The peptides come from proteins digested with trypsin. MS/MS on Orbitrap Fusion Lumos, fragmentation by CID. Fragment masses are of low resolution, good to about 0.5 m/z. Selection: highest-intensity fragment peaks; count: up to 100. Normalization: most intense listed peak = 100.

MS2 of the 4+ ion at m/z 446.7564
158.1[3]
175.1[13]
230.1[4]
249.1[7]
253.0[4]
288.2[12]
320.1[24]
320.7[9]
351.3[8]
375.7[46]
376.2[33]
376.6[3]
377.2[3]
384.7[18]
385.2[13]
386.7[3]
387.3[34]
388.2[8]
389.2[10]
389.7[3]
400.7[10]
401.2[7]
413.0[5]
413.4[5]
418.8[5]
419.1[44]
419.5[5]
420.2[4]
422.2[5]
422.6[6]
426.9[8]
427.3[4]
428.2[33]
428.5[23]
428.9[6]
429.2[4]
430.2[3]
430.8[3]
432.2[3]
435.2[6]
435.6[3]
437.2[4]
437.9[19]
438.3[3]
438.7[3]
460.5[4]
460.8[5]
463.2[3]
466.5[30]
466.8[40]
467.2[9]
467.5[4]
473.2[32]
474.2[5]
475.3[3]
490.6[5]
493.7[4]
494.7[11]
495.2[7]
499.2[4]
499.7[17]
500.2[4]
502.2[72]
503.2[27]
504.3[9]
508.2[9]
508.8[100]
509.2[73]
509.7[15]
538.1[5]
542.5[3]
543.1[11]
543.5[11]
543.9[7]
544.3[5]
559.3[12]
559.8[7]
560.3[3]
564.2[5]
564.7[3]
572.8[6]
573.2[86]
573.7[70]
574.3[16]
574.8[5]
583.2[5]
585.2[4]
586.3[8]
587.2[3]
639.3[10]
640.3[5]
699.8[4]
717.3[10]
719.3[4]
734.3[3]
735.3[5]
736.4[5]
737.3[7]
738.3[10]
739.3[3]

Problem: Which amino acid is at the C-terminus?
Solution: Arginine, R.

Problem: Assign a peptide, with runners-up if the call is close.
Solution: (tmt)-NK(tmt)VSEEHDVLR [99%]

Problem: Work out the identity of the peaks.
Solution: 508.8: b5++, 573.2: b6++, 502.2: y4, 466.8: b8+++, 387.3: y3, 503.2: y4 iso1, 320.1: y5++, 428.5: b7+++, 384.7: y6++, 499.7: b9+++ or b5-H2O++, 175.1: y1, 288.2: y2, 639.3: y5, 400.7: b3++, 388.2: y3 iso1, 640.3: y5 iso1

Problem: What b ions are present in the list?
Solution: b3, b5, b6, b7 and b8.

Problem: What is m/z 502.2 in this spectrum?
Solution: m/z 502.2 = y4; the last 4 residues (DVLR), charge 1+.